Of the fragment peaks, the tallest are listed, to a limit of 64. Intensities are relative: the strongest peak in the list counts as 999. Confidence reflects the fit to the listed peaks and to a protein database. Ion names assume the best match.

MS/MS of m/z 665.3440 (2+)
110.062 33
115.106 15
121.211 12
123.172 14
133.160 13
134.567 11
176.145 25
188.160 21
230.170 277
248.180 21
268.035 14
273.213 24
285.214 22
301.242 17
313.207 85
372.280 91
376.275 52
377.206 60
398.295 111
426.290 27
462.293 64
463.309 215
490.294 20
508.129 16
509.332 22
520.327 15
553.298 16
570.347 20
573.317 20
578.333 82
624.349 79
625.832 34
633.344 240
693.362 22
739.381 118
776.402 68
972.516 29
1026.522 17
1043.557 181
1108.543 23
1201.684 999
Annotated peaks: {"230.170": "whole tag", "376.275": "y1", "377.206": "b1", "426.290": "b2-CH4SO", "462.293": "a2", "463.309": "y2", "490.294": "b2", "578.333": "y3", "633.344": "prec-CH4SO(2+)", "693.362": "y4", "776.402": "y5-CH4SO"}
Shortlist:
1) (+229.16)-M(+15.99)IM(+15.99)DDSK(+229.16), probability 0.99
Modifications: a TMT 6/10/11-plex tag on the N-terminus, oxidation on M1, oxidation on M3 and a TMT 6/10/11-plex tag on K7; Backbone bonds with an ion: 6 of 6; Protein: Neuropilin-1 (NRP1, O14786); Organism: Homo sapiens; Stretches of unproven order: none

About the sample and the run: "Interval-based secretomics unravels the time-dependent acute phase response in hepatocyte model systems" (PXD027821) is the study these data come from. Origin (species): Homo sapiens. Recorded for this sample: material: secretome (cell culture supernatant). The digesting enzyme was trypsin. Mass spectrometer used: Q Exactive.